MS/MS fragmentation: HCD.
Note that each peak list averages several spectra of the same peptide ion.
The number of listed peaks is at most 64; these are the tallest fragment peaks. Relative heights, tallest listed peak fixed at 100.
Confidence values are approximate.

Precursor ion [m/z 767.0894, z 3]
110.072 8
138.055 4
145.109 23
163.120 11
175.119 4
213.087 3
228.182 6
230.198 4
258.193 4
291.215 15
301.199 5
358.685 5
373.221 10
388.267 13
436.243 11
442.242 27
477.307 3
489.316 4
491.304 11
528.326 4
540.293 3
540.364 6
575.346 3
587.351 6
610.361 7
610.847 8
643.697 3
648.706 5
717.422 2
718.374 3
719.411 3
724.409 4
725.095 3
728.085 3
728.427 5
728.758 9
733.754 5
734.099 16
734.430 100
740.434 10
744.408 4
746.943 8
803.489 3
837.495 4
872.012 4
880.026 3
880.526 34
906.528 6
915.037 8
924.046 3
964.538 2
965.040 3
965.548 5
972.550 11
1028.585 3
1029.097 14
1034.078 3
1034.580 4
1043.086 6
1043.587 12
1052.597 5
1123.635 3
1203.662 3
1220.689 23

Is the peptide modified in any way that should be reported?
Yes. To report: an iTRAQ 4-plex tag on the N-terminus, phosphorylation on S3, an iTRAQ 4-plex tag on K7 and an iTRAQ 4-plex tag on K16.

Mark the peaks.
291.215 is y1 +K[iTRAQ4plex], 1052.597 is y7, 1123.635 is y8 +A, 1220.689 is y9 +P, 610.847 is y9++, 746.943 is y10++ +K[iTRAQ4plex], 803.489 is y11++ +L, 880.526 is y13++ +PG, 587.351 is y13+++, 258.193 is b1 +[iTRAQ4plex]-I, 373.221 is b2 +D, 540.293 is b7++, 1034.580 is y7-H2O, 1203.662 is y9-NH3, 872.012 is y13-NH3++, 915.037 is y14-H3PO4++, 972.550 is y15-H3PO4++, 442.242 is b3-H3PO4, 491.304 is b7-H3PO4++, 575.346 is b9-H3PO4++, 230.198 is a1, 734.430 is p-H3PO4+++, 528.326 is int(K[iTRAQ4plex]PAS), 540.364 is int(PGLK[iTRAQ4plex]), 145.109 is cleaved tag

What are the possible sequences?
[iTRAQ4plex]-IDS[Phospho]PGLK[iTRAQ4plex]PASQQVYRK[iTRAQ4plex]
Confidence in the match: 99%
Other contenders: none